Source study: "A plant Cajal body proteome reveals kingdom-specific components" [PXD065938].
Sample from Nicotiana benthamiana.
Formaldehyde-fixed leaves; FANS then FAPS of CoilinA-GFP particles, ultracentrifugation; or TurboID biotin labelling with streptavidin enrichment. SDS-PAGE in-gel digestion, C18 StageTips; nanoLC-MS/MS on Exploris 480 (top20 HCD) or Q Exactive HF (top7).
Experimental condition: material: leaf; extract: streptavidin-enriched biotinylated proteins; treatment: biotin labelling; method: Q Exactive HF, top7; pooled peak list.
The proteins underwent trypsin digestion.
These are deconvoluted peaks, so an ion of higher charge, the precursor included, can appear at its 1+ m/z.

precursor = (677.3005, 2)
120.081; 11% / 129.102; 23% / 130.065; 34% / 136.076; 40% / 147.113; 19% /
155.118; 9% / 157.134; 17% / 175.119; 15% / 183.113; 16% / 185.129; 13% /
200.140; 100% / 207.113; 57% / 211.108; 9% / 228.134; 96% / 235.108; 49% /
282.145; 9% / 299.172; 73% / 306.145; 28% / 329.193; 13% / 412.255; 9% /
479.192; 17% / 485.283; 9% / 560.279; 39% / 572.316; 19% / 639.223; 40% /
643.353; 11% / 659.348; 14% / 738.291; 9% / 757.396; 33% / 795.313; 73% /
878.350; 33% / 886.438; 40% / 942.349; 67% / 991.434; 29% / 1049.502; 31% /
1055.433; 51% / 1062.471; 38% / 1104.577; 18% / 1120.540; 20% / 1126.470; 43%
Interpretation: NLALM(+15.99)GVC(+57.02)C(+57.02)GDK
Conf.: high
Formula: C53H92N16O19S3; Bonds covered: 8 of 11; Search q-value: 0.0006; Order not fixed by the main ion series: N1-L2, C9-D11
What each peak is: 147.113 = y1, 479.192 = y4, 639.223 = y5, 738.291 = y6, 795.313 = y7, 942.349 = y8, 1055.433 = y9, 1126.470 = y10, 228.134 = b2, 299.172 = b3, 412.255 = b4, 129.102 = y1-H2O, 878.350 = y8-CH4SO, 991.434 = y9-CH4SO, 1062.471 = y10-CH4SO, 211.108 = b2-NH3, 282.145 = b3-NH3, 200.140 = a2, 157.134 = internal-LA-CO, 185.129 = internal-LA